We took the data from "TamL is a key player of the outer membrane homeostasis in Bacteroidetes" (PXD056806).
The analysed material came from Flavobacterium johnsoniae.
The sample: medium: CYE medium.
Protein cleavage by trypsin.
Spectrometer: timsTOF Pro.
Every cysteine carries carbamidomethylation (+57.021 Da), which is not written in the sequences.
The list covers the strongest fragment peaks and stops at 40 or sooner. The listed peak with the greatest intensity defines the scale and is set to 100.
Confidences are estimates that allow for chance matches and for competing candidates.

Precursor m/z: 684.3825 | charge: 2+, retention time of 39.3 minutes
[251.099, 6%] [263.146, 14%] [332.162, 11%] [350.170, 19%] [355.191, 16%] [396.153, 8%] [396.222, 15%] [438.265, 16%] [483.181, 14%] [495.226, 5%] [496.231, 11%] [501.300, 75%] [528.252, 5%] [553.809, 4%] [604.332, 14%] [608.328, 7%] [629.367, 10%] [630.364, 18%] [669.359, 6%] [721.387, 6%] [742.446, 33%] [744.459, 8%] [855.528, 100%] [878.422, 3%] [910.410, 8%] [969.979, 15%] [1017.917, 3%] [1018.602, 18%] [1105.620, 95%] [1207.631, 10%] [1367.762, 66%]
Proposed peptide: VYSYILQPEKK, probability 0.99
Elemental formula: C65H102N14O18 | Monoisotopic mass: 1366.7497 Da | Matched intensity: 69% | Bonds covered: 6 of 10 | Protein match: Oxygen tolerance (SAMN05444388_10993, A0A1M5S1N8) | Species: Flavobacterium johnsoniae
Peaks accounted for:
  855.528 y(7)
  1105.620 y(9)
  501.300 y(4)
  1367.762 prec
  742.446 y(6)
  350.170 b(3)
  1018.602 y(8)
  332.162 b(3)-H2O
  629.367 y(5)
  721.387 b(6)-H2O
  495.226 b(4)-H2O